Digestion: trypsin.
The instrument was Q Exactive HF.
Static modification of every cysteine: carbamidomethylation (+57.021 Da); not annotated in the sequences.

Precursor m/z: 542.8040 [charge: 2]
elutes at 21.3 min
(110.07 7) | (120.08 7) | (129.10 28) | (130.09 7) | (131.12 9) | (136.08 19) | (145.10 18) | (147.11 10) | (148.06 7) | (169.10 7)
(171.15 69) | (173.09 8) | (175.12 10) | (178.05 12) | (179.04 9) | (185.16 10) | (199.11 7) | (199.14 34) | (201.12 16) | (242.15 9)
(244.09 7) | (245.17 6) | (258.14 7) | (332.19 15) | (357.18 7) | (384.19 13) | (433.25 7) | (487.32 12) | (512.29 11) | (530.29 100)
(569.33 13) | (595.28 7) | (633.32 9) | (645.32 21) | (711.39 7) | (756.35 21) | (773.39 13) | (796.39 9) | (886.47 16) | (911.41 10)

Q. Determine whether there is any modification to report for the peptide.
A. No, none.

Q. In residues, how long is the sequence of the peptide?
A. It contains 10 residues.

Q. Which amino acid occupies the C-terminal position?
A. Lysine (K).

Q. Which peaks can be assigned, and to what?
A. 530.29 = y5+; 171.15 = a2+; 199.14 = b2+; 129.10 = y1-H2O+; 756.35 = y7-NH3+; 645.32 = y6+; 886.47 = y8+; 332.19 = y3+; 384.19 = int(PTGQ); 773.39 = y7+; 512.29 = y5-H2O+; 147.11 = y1+; 242.15 = int(IQ); 244.09 = int(QD); 357.18 = int(IQD); 199.11 = int(PT); 130.09 = y1-NH3+; 258.14 = y2-NH3+; 433.25 = y4+

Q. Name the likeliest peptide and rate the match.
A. VVIQDPTGQK
Conf.: very strong